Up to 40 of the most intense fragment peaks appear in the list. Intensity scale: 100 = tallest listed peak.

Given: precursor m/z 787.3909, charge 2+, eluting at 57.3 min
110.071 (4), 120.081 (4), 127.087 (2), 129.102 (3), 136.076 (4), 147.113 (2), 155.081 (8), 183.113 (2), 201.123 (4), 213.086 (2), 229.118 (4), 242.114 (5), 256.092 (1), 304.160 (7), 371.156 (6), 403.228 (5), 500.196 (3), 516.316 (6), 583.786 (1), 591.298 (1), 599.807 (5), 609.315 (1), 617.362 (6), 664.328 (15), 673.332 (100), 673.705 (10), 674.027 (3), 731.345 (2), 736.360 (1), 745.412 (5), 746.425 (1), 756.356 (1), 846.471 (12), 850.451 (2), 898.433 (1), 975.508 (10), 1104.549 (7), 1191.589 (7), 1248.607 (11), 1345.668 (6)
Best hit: LDPGSEETQTLVRE 99%
Mods: none; Formula: C65H108N18O27; Theoretical neutral mass: 1572.7631 Da; Intensity explained: 82%; Bond coverage: 11 of 13; Taxon: Homo sapiens; Observed mass: 1572.767 Da; Residues the ladder does not order: L1-D2, R13-E14
Ion assignments:
127.087 internal PG-CO
155.081 internal PG
201.123 a2
213.086 internal DP
229.118 b2
242.114 internal PGS
304.160 y2
371.156 internal PGSE
403.228 y3
500.196 internal PGSEE
516.316 y4
617.362 y5
664.328 y12-H2O²⁺
673.332 y12²⁺
745.412 y6
846.471 y7
975.508 y8
1104.549 y9
1191.589 y10
1248.607 y11
1345.668 y12

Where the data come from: The sample was taken from Homo sapiens. Recorded for this sample: method: Q Exactive, LC-MS/MS. Peptides were fragmented with HCD.